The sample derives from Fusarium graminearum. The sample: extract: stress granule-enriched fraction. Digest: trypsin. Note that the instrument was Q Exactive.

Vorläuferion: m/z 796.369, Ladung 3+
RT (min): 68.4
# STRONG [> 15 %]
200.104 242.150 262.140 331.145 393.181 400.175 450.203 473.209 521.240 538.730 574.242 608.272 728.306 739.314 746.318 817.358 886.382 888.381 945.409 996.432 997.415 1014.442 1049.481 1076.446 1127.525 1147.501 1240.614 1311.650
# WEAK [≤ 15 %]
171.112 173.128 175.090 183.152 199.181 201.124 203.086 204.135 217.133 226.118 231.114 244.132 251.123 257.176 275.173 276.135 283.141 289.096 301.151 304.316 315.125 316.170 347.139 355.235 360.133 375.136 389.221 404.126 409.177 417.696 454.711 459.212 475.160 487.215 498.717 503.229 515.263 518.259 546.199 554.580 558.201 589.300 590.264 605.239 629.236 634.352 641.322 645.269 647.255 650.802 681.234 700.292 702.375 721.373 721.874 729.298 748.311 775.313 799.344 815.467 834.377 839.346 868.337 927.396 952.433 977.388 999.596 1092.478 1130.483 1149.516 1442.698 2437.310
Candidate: VAC[Carbamidomethyl]QDATAQMAILQFMSAGMDK
Chance of being right: 0.99
Competing matches: n/a
Molecular formula: C99H163N27O33S4
Calculated monoisotopic mass: 2386.0789 Da
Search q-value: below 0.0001
Marked peaks:
262.140: y2
393.181: y3
450.203: y4
521.240: y5
608.272: y6
739.314: y7
886.382: y8
1014.442: y9
1127.525: y10
1240.614: y11
1311.650: y12
1442.698: y13
171.112: b2
331.145: b3
645.269: b6
746.318: b7
817.358: b8
945.409: b9
1076.446: b10
1147.501: b11
244.132: y2-H2O
503.229: y5-H2O
590.264: y6-H2O
996.432: y9-H2O
997.415: y9-NH3
498.717: y9-H2O++
728.306: b7-H2O
729.298: b7-NH3
799.344: b8-H2O
927.396: b9-H2O
175.090: internal MA-CO
200.104: internal AQ
203.086: internal MA
242.150: internal LQ
276.135: internal QF
283.141: internal TAQ-H2O
289.096: internal C[Carbamidomethyl]Q
301.151: internal TAQ
316.170: internal MAI
347.139: internal MSAG
355.235: internal ILQ
360.133: internal AC[Carbamidomethyl]Q
375.136: internal AGMD
389.221: internal LQF
404.126: internal C[Carbamidomethyl]QD
475.160: internal AC[Carbamidomethyl]QD